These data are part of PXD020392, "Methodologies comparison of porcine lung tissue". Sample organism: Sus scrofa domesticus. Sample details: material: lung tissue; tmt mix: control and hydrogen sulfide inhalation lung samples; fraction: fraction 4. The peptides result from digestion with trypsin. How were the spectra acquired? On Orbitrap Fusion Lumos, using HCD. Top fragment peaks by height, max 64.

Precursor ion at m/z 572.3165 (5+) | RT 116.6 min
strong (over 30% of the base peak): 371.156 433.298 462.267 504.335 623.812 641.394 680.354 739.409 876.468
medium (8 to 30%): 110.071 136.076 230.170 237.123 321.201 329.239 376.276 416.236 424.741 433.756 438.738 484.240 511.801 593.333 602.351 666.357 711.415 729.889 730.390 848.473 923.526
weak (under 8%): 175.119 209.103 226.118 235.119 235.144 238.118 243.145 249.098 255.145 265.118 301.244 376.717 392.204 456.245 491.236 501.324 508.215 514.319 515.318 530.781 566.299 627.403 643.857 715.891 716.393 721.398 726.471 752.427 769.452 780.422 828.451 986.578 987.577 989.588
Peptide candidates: {"(tmt)-VWSHHPSADLVLTYVGPQHAGK(tmt)": 0.99}
PTMs: a TMT 6/10/11-plex tag on the N-terminus and a TMT 6/10/11-plex tag on K22
Chemical formula: C126[13C]8H203N33[15N]2O34
Monoisotopic mass: 2856.5441 Da
Backbone bonds with an ion: 20 of 21
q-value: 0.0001
Labelled peaks: 623.812 b9^2 | 504.335 y3 | 739.409 b4 | 433.298 y2 | 371.156 int. PSAD | 876.468 b5 | 680.354 b10^2 | 462.267 y7^2 | 641.394 y4 | 110.071 H immonium | 136.076 Y immonium | 230.170 tag ion | 321.201 y4^2 | 438.738 b5^2 | 511.801 y8^2 | 237.123 int. TY-CO | 376.276 y1 | 602.351 b3 | 711.415 a4 | 730.390 b11^2+i | 729.889 b11^2 | 433.756 y6^2 | 848.473 a5 | 923.526 y7 | 593.333 y9^2 | 329.239 b1 | 484.240 int. PSADL | 226.118 int. PQ | 721.398 b4-H2O | 643.857 y10^2 | 515.318 b2 | 265.118 int. TY | 376.717 y5-NH3^2 | 491.236 int. PQHAG | 752.427 y5-NH3 | 566.299 b8^2 | 235.119 int. HP | 301.244 a1 | 530.781 b7^2 | 209.103 int. HA | 769.452 y5